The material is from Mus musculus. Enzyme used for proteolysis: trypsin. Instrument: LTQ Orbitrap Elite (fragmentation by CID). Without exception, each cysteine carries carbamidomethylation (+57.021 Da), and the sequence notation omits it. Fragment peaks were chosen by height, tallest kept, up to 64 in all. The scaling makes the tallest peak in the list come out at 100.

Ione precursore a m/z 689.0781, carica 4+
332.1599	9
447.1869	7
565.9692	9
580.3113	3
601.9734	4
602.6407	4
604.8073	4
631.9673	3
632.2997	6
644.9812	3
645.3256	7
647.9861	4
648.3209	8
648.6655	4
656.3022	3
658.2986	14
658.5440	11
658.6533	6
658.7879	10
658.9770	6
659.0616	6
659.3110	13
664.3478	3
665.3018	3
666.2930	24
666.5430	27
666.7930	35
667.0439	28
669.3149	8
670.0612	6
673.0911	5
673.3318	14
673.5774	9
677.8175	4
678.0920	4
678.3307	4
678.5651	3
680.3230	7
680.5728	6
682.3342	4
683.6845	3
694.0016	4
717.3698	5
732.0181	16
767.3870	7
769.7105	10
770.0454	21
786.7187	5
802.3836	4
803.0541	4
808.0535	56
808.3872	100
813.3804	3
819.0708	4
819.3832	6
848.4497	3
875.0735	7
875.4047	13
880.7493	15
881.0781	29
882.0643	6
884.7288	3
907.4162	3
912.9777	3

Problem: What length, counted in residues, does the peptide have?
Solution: It contains 21 residues.

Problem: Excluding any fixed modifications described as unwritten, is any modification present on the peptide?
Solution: Yes, it bears dioxidation on W2 and oxidation on M6.

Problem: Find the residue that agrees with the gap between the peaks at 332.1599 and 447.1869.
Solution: The separation is 115.0270, consistent with aspartate (D) at residue mass 115.0269.

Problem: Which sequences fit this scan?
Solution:
#1 IW(+31.99)DLNM(+15.99)ENRPVETYQVHEYLR	0.85

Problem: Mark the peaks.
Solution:
  332.1599 b_2
  447.1869 b_3
  580.3113 y_4
  601.9734 y_14 3+
  604.8073 y_9 2+
  644.9812 y_15 3+
  656.3022 b_5-H2O
  669.3149 y_10 2+
  694.0016 y_16 3+
  717.3698 y_5
  732.0181 y_17 3+
  767.3870 y_12 2+
  769.7105 y_18 3+
  770.0454 y_18 3+ 13C
  808.0535 y_19 3+
  808.3872 y_19 3+ 13C
  880.7493 y_20 3+
  881.0781 y_20 3+ 13C

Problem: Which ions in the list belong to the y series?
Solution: y4, y5, y9, y10, y12, y14, y15, y16, y17, y18, y19 and y20.